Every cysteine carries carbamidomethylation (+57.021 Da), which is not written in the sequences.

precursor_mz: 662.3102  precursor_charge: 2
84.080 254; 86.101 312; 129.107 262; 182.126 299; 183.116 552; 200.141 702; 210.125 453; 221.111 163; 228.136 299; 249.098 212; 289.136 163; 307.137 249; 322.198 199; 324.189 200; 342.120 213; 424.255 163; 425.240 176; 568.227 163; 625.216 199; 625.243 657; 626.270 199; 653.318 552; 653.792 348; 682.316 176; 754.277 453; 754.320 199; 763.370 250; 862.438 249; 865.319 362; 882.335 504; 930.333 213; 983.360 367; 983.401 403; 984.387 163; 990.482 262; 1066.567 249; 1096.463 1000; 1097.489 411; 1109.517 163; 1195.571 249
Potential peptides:
1) QVITQEGCTCK (confidence 0.90)
Mods: only the fixed ones
Monoisotopic mass: 1322.5959 Da
Precursor error: +7.5 ppm
Matched intensity: 48%
Bonds covered: 6 of 10
Source protein: Tensin-1 (TNS1, Q9HBL0)
Stretches of unproven order: Q1-V2, C8-K11
Peak assignments:
84.08  imm K-NH3
200.14  a2
210.13  b2-H2O
228.14  b2
324.19  b3-NH3
424.26  b4-H2O
425.24  b4-NH3
568.23  y4
625.24  y5
653.79  precursor-NH3 2+
754.28  y6
865.32  y7-NH3
882.34  y7
983.40  y8
1096.46  y9

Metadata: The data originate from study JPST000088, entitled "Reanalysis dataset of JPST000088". Sample from Homo sapiens. Digested with trypsin. The instrument used was TripleTOF 5600.